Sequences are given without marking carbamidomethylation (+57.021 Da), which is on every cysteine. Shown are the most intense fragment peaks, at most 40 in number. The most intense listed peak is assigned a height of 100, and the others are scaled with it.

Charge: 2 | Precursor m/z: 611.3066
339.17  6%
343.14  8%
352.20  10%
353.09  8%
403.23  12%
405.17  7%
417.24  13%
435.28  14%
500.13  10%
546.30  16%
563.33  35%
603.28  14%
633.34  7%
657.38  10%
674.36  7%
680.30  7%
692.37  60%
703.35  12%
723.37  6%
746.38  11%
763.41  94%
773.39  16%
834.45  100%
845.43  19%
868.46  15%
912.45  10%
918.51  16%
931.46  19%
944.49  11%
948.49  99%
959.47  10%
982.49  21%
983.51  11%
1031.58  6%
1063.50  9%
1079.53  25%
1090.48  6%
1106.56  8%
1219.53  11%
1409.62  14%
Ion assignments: 435.28: y3, 563.33: y4, 692.37: y5, 763.41: y6, 834.45: y7, 948.49: y8, 1079.53: y9, 546.30: y4-17, 674.36: y5-18, 746.38: y6-17, 931.46: y8-17, 405.17: int(EQF)
Possible identities: {"AAMNAAEQFIR": "99%"}
Mass error: +1.2 ppm
Matched intensity: 61%
Bond coverage: 7 of 10
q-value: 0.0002

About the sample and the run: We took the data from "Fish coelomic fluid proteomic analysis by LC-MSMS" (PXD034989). Digestion of the proteins employed trypsin. Instrument for these spectra: timsTOF Pro.